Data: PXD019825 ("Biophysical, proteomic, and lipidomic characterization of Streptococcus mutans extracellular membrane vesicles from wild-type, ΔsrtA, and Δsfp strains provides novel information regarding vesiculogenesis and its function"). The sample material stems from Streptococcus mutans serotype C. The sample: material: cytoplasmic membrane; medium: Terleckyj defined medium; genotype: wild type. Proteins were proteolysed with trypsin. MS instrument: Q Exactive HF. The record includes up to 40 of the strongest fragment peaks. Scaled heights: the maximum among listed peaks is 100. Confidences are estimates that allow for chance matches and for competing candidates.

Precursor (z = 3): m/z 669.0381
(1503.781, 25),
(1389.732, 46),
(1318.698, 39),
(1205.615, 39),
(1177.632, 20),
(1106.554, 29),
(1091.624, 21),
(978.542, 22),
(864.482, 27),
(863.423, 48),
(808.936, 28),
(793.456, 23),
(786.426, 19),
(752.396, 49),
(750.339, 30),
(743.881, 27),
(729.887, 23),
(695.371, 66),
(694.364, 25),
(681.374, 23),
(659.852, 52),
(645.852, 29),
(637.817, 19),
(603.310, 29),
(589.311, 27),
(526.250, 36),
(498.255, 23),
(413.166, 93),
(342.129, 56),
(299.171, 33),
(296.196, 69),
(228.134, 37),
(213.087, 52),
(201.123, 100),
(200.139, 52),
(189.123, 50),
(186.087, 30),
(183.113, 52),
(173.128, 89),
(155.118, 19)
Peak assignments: y2 (189.123), b2 (201.123), b2-H2O (183.113), b3-H2O (296.196), a2 (173.128), int(LAN) (299.171), int(PDE) (342.129), int(PDEA) (413.166), int(PDEAI) (526.250)
Top candidate: LSLPDEAISHLKDVLANLG
P(correct): 60%
Observed mass: 2004.092 Da